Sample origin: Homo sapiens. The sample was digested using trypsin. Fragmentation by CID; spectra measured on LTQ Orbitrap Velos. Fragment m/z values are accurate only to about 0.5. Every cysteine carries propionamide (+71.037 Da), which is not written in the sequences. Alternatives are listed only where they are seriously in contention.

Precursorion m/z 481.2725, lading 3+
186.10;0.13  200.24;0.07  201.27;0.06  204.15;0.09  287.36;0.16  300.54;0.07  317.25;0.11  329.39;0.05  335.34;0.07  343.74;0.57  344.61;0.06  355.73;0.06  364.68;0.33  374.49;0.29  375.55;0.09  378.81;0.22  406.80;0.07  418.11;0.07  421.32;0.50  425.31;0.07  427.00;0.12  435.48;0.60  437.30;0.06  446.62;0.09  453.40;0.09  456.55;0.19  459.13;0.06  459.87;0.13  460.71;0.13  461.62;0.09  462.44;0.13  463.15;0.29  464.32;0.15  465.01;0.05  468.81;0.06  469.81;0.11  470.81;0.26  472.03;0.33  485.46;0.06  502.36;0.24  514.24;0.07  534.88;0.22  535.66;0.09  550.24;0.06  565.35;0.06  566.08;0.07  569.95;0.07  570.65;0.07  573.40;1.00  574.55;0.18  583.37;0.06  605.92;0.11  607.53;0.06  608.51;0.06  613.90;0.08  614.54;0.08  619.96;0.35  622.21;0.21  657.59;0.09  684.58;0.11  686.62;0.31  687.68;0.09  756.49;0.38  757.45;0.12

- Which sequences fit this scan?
  1. GKNIEDVIAQGIGK - 99%

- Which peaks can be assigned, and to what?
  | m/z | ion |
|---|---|
| 186.10 | b2 or y2-H2O |
| 204.15 | y2 |
| 287.36 | y6^2+ |
| 317.25 | y3 |
| 343.74 | y7^2+ |
| 374.49 | y4 |
| 375.55 | y4 iso1 |
| 378.81 | b7^2+ |
| 435.48 | b8^2+ |
| 470.81 | b9^2+ |
| 502.36 | y5 |
| 534.88 | b10^2+ |
| 573.40 | y6 |
| 574.55 | y6 iso1 |
| 619.96 | b12^2+ |
| 686.62 | y7 |
| 687.68 | y7 iso1 |
| 756.49 | b7 |
| 757.45 | b7 iso1 |

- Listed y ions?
  y2, y3, y4, y5, y6 and y7.

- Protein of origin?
  Large ribosomal subunit protein P2 (RPLP2, P05387), residues 48 to 61.

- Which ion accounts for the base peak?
  Identity of m/z 573.40: y6 - the last 6 residues (AQGIGK), charge 1+.